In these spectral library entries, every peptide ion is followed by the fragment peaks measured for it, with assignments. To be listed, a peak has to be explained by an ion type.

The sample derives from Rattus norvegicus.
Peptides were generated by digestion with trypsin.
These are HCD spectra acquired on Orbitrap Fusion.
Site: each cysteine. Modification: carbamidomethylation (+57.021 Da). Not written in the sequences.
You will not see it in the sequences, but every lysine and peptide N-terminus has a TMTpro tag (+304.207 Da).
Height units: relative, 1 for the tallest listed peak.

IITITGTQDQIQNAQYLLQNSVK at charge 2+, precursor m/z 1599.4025
244.093:0.04 QD internal | 305.214:0.35 cleaved tag | 314.146:0.06 QNA internal | 390.303:0.42 a1 | 418.298:1.00 b1
451.320:0.79 y1 | 503.388:0.06 a2 | 531.382:0.56 b2 | 550.388:0.21 y2 | 604.435:0.04 a3
614.420:0.19 b3-18 | 632.430:0.58 b3 | 637.420:0.30 y3 | 717.520:0.07 a4 | 727.504:0.17 b4-18
745.514:0.28 b4 | 751.463:0.32 y4 | 828.552:0.04 b5-18 | 846.562:0.20 b5 | 862.496:0.10 y5-17
879.522:0.19 y5 | 903.584:0.06 b6 | 992.606:0.17 y6 | 1004.631:0.07 b7 | 1105.690:0.12 y7
1132.692:0.04 b8 | 1247.717:0.07 b9 | 1268.753:0.06 y8 | 1375.776:0.06 b10
Confidence in the match: 0.99